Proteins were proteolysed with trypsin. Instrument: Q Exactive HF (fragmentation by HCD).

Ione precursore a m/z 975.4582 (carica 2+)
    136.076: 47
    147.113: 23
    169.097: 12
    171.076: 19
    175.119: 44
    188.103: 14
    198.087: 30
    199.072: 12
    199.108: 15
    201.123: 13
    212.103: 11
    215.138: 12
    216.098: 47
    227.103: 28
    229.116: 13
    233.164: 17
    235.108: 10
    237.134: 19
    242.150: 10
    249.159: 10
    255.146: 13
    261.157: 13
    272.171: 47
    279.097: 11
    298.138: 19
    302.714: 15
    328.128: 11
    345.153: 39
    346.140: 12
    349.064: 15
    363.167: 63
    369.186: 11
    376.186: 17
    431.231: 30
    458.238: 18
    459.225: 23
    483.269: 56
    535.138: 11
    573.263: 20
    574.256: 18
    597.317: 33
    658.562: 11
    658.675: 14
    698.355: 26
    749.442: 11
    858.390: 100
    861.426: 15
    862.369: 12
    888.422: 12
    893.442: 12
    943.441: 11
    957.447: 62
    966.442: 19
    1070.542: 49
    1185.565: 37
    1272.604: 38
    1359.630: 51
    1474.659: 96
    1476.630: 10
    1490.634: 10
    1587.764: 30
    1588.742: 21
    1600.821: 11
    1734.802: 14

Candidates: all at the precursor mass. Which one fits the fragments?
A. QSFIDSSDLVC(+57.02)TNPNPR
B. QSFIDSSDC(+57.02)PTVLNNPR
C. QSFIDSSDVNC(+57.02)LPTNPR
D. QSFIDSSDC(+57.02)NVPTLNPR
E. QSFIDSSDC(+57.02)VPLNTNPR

Answer: A
For the b and y ions, the match counts are 16 for A, 11 for B, 11 for C, 11 for D and 11 for E.

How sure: 99%
Marked peaks:
mz,ion
175.119,y1
188.103,a2
198.087,b2-H2O
199.072,b2-NH3
201.123,int ID-CO
212.103,int NP
216.098,b2
229.116,int ID
233.164,int FI-CO
235.108,int SF
255.146,y2-NH3
261.157,int FI
272.171,y2
345.153,b3-H2O
346.140,b3-NH3
363.167,b3
369.186,y3-NH3
376.186,int FID
458.238,b4-H2O
459.225,b4-NH3
483.269,y4
573.263,b5-H2O
574.256,b5-NH3
597.317,y5
698.355,y6
858.390,y7
862.369,b8-H2O
957.447,y8
966.442,parent-H2O++
1070.542,y9
1185.565,y10
1272.604,y11
1359.630,y12
1474.659,y13
1587.764,y14
1734.802,y15